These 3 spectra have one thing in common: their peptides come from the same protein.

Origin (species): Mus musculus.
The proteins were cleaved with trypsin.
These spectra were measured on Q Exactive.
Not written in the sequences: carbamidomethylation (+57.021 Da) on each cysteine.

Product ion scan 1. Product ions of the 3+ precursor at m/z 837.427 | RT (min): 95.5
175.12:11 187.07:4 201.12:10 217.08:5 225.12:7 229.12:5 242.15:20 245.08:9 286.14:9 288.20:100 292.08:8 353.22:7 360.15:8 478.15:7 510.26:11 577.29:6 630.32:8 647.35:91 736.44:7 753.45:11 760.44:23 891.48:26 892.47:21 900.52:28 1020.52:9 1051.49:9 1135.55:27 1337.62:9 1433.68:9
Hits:
#1 QLGVELLFLCMADEMLPFDLR	high, 99%
Peak identities: 175.12 is y1; 288.20 is y2; 647.35 is y5; 760.44 is y6; 891.48 is y7; 1020.52 is y8; 1135.55 is y9; 1337.62 is y11; 242.15 is b2; 753.45 is b7; 900.52 is b8; 630.32 is y5-NH3; 225.12 is b2-NH3; 510.26 is b5-NH3; 187.07 is int AD; 201.12 is int VE-CO; 217.08 is int DE-CO; 229.12 is int VE; 245.08 is int DE; 286.14 is int GVE; 292.08 is int CM; 360.15 is int PFD

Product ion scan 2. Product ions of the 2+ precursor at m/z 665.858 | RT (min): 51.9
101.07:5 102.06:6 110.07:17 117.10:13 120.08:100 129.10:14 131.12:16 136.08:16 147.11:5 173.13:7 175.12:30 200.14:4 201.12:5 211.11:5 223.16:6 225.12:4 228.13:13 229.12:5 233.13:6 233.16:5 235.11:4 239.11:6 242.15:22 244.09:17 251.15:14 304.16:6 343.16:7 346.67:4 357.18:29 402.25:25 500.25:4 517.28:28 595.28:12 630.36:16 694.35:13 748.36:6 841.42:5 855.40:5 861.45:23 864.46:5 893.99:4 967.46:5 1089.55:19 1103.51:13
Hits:
#1 LQDIIMALEER	high, 99%
Peak identities: 175.12 is y1; 304.16 is y2; 748.36 is y6; 861.45 is y7; 1089.55 is y9; 242.15 is b2; 357.18 is b3; 225.12 is b2-NH3; 101.07 is imm(Q); 102.06 is imm(E)

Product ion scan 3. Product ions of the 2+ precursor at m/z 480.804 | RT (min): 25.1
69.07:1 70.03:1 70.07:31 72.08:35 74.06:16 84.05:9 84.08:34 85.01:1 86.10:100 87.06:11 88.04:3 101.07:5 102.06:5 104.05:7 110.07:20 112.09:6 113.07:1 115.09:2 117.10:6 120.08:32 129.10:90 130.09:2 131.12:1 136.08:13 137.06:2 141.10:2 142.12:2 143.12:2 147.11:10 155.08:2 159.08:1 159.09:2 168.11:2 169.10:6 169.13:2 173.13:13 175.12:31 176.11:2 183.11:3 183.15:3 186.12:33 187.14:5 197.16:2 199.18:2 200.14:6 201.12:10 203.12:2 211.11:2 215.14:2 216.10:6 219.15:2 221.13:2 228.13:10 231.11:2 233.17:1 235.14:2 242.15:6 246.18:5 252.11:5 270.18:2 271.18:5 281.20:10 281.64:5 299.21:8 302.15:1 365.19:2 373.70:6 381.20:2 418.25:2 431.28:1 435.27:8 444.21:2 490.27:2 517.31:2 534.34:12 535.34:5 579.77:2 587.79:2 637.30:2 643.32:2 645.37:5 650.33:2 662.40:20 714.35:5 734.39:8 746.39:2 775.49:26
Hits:
#1 GKLQVFLR	high, 99%
Peak identities: 175.12 is y1; 435.27 is y3; 534.34 is y4; 662.40 is y5; 775.49 is y6; 186.12 is b2; 299.21 is b3; 271.18 is y2-NH3; 418.25 is y3-NH3; 517.31 is y4-NH3; 645.37 is y5-NH3; 168.11 is b2-H2O; 169.10 is b2-NH3; 281.20 is b3-H2O; 200.14 is int QV-CO; 228.13 is int QV; 242.15 is int LQ; 72.08 is imm(V); 84.05 is imm(Q-NH3); 84.08 is imm(K-NH3); 86.10 is imm(L/I); 101.07 is imm(Q); 112.09 is imm(R-NH3); 120.08 is imm(F)

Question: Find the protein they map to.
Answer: Inositol 1,4,5-trisphosphate-gated calcium channel ITPR3 (Itpr3, P70227).